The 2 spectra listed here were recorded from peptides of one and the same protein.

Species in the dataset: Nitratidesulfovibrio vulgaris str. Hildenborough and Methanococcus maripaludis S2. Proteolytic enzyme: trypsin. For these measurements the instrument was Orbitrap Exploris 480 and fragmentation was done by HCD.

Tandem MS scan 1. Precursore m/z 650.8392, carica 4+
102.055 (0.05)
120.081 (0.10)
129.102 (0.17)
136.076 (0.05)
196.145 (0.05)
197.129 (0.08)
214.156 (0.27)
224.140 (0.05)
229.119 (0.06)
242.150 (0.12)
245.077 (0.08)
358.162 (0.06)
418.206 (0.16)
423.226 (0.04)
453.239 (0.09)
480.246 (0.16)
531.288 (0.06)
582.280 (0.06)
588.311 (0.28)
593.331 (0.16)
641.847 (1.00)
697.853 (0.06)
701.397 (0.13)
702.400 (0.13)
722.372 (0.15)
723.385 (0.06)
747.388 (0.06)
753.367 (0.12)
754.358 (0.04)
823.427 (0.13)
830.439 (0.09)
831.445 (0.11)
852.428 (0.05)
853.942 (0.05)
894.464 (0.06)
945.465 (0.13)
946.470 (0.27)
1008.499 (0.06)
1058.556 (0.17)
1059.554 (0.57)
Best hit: YKDAFQVEEGKVVVNATEIGFEK
Assignment confidence: high, 99%
Close rivals: -
Ion assignments:
  129.102 y1-H2O
  418.206 b7-NH3²⁺
  480.246 y4
  593.331 y5
  722.372 y6
  823.427 y7
  753.367 b6
  120.081 immonium F
  697.853 b12²⁺
  358.162 internal-VEE
  1008.499 y9
  747.388 b13²⁺
  894.464 y8
  852.428 b7
  136.076 immonium Y
  853.942 b15²⁺
  102.055 immonium E
  423.226 y3
Another precursor seems to contribute: QILDELGIGGER, 2+, precursor 650.35. Ions: b2 242.150, y5 531.288, y6 588.311, y7 701.397, y8 830.439, y9 945.465, y10 1058.556

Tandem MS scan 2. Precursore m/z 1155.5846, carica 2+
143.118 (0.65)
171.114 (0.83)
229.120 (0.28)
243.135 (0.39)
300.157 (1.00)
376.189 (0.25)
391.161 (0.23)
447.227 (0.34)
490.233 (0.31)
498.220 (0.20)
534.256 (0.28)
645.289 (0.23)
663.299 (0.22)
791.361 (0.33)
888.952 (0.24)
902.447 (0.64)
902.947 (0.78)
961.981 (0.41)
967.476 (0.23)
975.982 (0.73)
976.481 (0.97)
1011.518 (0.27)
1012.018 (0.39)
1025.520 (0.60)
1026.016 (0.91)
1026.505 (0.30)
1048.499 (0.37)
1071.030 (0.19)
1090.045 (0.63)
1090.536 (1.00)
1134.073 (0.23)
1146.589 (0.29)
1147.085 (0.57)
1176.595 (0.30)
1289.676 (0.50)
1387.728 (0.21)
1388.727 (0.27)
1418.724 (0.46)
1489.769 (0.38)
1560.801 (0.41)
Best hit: AVEFSEGAKEKIEAAGGEFVEL
Assignment confidence: high, 99%
Close rivals: -
Ion assignments:
  300.157 b3
  976.481 b19²⁺ iso1
  1026.016 b20²⁺ iso1
  171.114 b2
  902.947 b18²⁺ iso1
  975.982 b19²⁺
  143.118 a2
  902.447 b18²⁺
  1090.045 b21²⁺
  1025.520 b20²⁺
  1147.085 precursor-H2O²⁺ iso1
  1289.676 b12
  1418.724 b13
  1560.801 b15
  243.135 y2-H2O
  1489.769 b14
  1048.499 b10
  447.227 b4
  791.361 b8
  1176.595 b11
  1146.589 precursor-H2O²⁺
  534.256 b5
  229.120 internal-VE
  376.189 internal-VEF
  888.952 y17²⁺
  967.476 b19-NH3²⁺
  391.161 internal-GGEF
  645.289 b6-H2O
  663.299 b6

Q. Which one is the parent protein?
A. Large ribosomal subunit protein uL15 (rpl15, Q6LXD1, Methanococcus maripaludis).

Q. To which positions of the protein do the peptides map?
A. YKDAFQVEEGKVVVNATEIGFEK (85-107), AVEFSEGAKEKIEAAGGEFVEL (122-143).

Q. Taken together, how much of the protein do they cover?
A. Coverage by residue: 45 of 143 (31%).